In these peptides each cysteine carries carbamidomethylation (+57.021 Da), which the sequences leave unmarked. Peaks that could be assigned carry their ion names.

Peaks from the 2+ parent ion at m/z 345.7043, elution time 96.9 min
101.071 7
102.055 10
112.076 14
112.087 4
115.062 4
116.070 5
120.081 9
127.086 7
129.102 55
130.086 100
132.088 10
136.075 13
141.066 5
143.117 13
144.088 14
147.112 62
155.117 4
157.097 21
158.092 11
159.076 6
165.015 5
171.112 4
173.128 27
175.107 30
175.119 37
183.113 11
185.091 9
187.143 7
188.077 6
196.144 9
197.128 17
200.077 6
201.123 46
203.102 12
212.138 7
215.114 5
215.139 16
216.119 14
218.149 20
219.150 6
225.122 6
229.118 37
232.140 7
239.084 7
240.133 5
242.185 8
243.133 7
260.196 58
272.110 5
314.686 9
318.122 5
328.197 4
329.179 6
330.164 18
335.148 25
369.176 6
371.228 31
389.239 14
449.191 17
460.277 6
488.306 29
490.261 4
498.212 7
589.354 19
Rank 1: unidentified
Observed mass: 689.394 Da

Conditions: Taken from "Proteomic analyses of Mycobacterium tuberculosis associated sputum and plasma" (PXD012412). The study's record names Mycobacterium tuberculosis and Homo sapiens. Sample conditions: extract: FASP tryptic digest. The peptides result from digestion with trypsin. Spectra were acquired by HCD fragmentation; the instrument was Q Exactive.